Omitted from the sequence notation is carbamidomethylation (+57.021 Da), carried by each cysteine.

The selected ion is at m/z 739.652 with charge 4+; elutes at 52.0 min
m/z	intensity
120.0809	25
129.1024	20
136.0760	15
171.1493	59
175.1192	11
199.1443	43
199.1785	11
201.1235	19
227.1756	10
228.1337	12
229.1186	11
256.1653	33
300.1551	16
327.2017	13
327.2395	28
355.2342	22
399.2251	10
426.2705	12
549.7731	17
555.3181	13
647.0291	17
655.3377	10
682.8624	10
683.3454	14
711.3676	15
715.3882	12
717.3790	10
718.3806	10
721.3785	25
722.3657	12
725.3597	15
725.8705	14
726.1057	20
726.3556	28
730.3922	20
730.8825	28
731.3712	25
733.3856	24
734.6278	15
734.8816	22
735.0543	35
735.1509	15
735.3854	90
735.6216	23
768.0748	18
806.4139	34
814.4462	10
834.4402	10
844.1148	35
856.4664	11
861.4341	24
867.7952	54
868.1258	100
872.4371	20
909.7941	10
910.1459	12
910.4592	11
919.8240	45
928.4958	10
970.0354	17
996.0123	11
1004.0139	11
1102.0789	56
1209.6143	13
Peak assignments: [(175.1192, "y1 +R"), (549.7731, "y8++"), (861.4341, "y14++"), (1004.0139, "y16++ +WV"), (1102.0789, "y18++ +PV"), (735.0543, "y18+++"), (768.0748, "y19+++ +V"), (806.4139, "y20+++ +D"), (844.1148, "y21+++ +I"), (867.7952, "y22+++ +A"), (919.8240, "y24+++ +GV"), (199.1443, "b2 +VV"), (256.1653, "b3 +G"), (355.2342, "b4 +V"), (426.2705, "b5 +A"), (171.1493, "a2"), (327.2395, "a4"), (735.1509, "precursor-H2O++++"), (735.3854, "precursor-NH3++++"), (201.1235, "int. ID-CO"), (228.1337, "int. GVA"), (229.1186, "int. ID"), (300.1551, "int. AID"), (327.2017, "int. VGVA"), (399.2251, "int. VAID"), (136.0760, "imm(Y)"), (868.1258, "y22+++ isotope")]
Candidates, best first:
1) VVGVAIDVPVWVPKPSVDLKICMYDR	high
Modified residues: only the fixed ones | Calculated mass: 2954.5762 Da | Backbone bonds with an ion: 11 of 25 | Observed mass: 2954.579 Da

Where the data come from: Recorded for this sample: run type: standard. Fragmentation | HCD. Material: synthetic peptides.